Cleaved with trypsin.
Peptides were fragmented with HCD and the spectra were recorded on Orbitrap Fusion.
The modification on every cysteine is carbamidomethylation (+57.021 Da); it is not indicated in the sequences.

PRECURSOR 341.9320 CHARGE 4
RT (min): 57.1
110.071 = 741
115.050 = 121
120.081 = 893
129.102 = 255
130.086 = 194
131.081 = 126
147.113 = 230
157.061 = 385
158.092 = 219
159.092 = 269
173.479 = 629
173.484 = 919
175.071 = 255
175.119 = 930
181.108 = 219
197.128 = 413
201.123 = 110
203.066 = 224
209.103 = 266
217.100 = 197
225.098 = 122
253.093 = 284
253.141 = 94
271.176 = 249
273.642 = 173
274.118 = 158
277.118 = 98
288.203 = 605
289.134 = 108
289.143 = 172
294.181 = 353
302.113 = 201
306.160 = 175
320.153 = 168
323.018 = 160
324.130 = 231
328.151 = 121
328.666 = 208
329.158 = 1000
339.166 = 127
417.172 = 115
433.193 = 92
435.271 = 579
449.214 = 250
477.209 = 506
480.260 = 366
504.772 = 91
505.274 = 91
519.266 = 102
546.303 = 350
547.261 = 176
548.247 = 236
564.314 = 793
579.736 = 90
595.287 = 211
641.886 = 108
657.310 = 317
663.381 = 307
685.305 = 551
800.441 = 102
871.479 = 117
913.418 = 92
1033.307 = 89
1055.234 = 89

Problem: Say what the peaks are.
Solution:
- y1, 175.119
- y2, 288.203
- y3, 435.271
- y4, 564.314
- y5, 663.381
- y6, 800.441
- y7, 871.479
- y8++, 504.772
- y1-NH3, 158.092
- y2-NH3, 271.176
- y4-H2O, 546.303
- b3-H2O, 339.166
- b4-NH3, 477.209
- b5-H2O, 547.261
- b5-NH3, 548.247
- b6-NH3, 685.305
- b8-NH3, 913.418
- int HA-CO, 181.108
- int HA, 209.103
- int DH-CO, 225.098
- int DH, 253.093
- int EF, 277.118
- int DHA, 324.130
- immonium H, 110.071
- immonium F, 120.081
- y8++ isotope, 505.274

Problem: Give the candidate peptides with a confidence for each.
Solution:
1. QLDHAHVEFLR: 0.99

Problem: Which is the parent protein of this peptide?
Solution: Phospho-2-dehydro-3-deoxyheptonate aldolase (CHLRE_17g726750v5, A8J6Q7), residues 318 to 328.

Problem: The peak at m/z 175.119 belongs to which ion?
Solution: Peak m/z 175.119 -> y1: the last residue (R), charge 1+.

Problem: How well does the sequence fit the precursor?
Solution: The calculated m/z comes out at 341.9322, for an error of -0.6 ppm.

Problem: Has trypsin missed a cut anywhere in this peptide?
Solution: No.